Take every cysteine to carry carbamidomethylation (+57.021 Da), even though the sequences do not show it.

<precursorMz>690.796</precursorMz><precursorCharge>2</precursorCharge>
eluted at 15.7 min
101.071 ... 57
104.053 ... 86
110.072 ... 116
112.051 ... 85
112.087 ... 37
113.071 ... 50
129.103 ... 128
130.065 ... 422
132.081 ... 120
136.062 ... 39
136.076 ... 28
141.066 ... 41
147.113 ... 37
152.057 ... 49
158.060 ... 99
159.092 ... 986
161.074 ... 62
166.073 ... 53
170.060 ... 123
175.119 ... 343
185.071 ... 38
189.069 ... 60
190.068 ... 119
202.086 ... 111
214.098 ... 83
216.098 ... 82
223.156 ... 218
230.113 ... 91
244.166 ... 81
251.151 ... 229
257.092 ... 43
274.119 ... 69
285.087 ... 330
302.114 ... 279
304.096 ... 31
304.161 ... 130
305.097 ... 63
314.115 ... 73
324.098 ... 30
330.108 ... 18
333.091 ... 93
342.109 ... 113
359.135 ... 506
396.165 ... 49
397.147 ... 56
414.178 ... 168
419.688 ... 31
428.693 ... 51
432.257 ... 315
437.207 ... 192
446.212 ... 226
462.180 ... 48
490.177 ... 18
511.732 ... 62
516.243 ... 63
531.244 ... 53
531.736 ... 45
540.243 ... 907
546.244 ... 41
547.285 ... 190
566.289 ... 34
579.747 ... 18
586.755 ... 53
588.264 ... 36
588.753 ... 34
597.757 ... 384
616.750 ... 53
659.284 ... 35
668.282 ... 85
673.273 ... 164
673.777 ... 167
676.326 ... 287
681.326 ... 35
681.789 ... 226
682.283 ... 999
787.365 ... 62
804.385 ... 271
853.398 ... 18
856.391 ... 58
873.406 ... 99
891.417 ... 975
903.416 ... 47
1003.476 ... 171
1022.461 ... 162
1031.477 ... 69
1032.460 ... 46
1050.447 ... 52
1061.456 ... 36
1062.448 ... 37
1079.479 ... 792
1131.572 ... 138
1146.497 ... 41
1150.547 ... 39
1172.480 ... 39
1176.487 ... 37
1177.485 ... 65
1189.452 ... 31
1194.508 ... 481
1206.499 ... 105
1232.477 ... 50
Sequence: WDGMSQEDKER
Chance of being right: 99%
Molecular formula: C56H85N17O22S | Theoretical neutral mass: 1379.5776 Da | Intensity explained: 65% | Protein: GTPase Der (der, Q7N702) | Protein positions: 327-337 | Species: Photorhabdus laumondii | Residues whose order the peaks leave open: none
Assignments: 101.071 imm Q | 104.053 imm M | 112.087 imm R-NH3 | 159.092 imm W | 161.074 internal GM-CO | 175.119 y1 | 189.069 internal GM | 216.098 internal SQ | 274.119 a2 | 302.114 b2 | 304.096 internal DGM | 304.161 y2 | 359.135 b3 | 432.257 y3 | 437.207 y7-H2O^2 | 446.212 y7^2 | 462.180 a4 | 490.177 b4 | 511.732 y8^2 | 540.243 y9^2 | 547.285 y4 | 588.753 y10-H2O^2 | 597.757 y10^2 | 676.326 y5 | 681.789 p-H2O^2 | 682.283 p-NH3^2 | 787.365 y6-NH3 | 804.385 y6 | 873.406 y7-H2O | 891.417 y7 | 1022.461 y8 | 1062.448 y9-NH3 | 1079.479 y9 | 1176.487 y10-H2O | 1177.485 y10-NH3 | 1189.452 b10-NH3 | 1194.508 y10

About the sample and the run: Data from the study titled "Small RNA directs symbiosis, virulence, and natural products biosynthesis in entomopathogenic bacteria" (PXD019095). Species: Photorhabdus laumondii. The digest was prepared with trypsin. Instrument | Q Exactive.